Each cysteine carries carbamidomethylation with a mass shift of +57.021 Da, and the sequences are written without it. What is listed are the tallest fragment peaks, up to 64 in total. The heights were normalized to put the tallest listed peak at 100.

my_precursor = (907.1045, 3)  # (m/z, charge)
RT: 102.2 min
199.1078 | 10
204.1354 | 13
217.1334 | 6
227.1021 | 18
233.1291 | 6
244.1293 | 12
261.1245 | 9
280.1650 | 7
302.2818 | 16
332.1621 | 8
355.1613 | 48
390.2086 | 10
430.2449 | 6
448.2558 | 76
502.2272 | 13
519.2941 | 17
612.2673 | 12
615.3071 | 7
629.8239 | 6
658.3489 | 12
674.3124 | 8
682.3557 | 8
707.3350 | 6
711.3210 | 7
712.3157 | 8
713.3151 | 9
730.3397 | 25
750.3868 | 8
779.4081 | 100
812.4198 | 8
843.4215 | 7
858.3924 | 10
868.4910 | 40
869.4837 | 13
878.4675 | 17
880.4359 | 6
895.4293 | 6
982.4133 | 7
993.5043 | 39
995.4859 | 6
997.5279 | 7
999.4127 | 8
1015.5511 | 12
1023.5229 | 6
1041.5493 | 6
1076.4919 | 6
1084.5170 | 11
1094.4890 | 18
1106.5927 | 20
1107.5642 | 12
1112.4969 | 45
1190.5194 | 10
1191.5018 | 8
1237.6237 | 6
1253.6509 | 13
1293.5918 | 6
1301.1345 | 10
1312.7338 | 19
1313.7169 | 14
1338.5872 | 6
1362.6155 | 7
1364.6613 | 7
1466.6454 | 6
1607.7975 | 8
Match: AEGGWGPDASALPEQFLDVPYAPFGK, probable
Modified residues: none
Formula: C127H179N29O38
Monoisotopic mass: 2718.2966 Da
Precursor error: -1.8 ppm
Bond coverage: 12 of 25
From protein: Eukaryotic translation initiation factor 3 subunit D (EIF3d, D8LNN8)
Residues the ladder does not order: A1-A11, P13-E14, P23-F24, G25-K26
Marked peaks:
mz,ion
779.4081,y7
448.2558,y4
355.1613,int PEQ
1112.4969,b12
993.5043,y9
730.3397,int PEQFLD
1106.5927,y10
227.1021,int PE
1094.4890,b12-H2O
519.2941,y5
878.4675,y8
204.1354,y2
1253.6509,y11
502.2272,int PEQF
390.2086,y7^2
199.1078,int PE-CO
261.1245,int PY
999.4127,b11
682.3557,y6
332.1621,int PYA
1607.7975,y14
1364.6613,y12-NH3
1466.6454,b15
233.1291,int PY-CO
1338.5872,b14
430.2449,y4-H2O

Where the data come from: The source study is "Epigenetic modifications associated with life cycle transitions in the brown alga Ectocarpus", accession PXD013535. The biological source of the sample is Ectocarpus siliculosus. The sample: strain: Ec32; material: histones from isolated nuclei; extract: acid-extracted histones, SDS-PAGE gel band, protease digest. The protein sample was treated with trypsin for digestion. Peptides were fragmented with HCD and the spectra were recorded on Q Exactive HF-X.